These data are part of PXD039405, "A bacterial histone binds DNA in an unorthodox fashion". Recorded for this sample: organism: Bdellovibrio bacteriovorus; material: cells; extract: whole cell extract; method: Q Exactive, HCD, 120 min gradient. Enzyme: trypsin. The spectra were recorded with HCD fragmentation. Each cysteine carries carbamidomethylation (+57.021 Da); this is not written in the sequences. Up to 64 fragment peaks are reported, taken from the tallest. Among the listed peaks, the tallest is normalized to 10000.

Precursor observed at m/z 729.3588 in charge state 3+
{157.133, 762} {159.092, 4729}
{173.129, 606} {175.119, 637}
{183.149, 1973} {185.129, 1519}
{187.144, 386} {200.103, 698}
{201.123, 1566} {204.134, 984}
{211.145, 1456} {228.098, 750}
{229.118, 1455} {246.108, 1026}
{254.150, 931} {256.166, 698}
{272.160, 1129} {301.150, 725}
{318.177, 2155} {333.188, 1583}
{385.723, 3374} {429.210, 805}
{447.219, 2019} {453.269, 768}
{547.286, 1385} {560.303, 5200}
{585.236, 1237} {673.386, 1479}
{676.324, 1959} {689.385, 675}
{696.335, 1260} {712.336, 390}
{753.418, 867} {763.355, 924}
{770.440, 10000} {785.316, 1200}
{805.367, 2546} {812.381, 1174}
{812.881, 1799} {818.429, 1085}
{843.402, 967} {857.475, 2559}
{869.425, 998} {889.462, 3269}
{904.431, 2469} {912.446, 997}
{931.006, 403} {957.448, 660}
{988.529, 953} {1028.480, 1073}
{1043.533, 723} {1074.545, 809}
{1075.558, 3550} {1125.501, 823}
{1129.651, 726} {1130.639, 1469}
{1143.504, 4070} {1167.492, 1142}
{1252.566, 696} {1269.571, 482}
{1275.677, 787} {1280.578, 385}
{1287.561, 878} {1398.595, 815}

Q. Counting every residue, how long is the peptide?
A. Residue count: 20.

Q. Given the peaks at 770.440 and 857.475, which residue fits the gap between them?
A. Spacing 87.035 -> serine (S), residue mass 87.032.

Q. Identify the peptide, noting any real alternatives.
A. SGTLAEHFNADWSPILENGK
Certainty: high
Next best: nothing close

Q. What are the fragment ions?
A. [(204.134, "y2"), (318.177, "y3"), (447.219, "y4"), (560.303, "y5"), (673.386, "y6"), (770.440, "y7"), (385.723, "y7(2+)"), (857.475, "y8"), (246.108, "b3"), (696.335, "b7"), (843.402, "b8"), (957.448, "b9"), (1028.480, "b10"), (1143.504, "b11"), (301.150, "y3-NH3"), (429.210, "y4-H2O"), (753.418, "y7-NH3"), (228.098, "b3-H2O"), (1125.501, "b11-H2O"), (1398.595, "b13-H2O"), (805.367, "b15-NH3(2+)"), (157.133, "internal-LA-CO"), (183.149, "internal-PI-CO"), (185.129, "internal-LA"), (211.145, "internal-PI"), (254.150, "internal-GTL-H2O"), (272.160, "internal-GTL"), (453.269, "internal-PILE"), (159.092, "imm. W")]

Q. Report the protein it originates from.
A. Mannose-6-phosphate isomerase (B9G79_04660, A0A1Z3N617, Bdellovibrio bacteriovorus), residues 207 to 226.

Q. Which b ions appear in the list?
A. b3, b7, b8, b9, b10 and b11.

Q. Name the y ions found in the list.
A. y2, y3, y4, y5, y6, y7 and y8.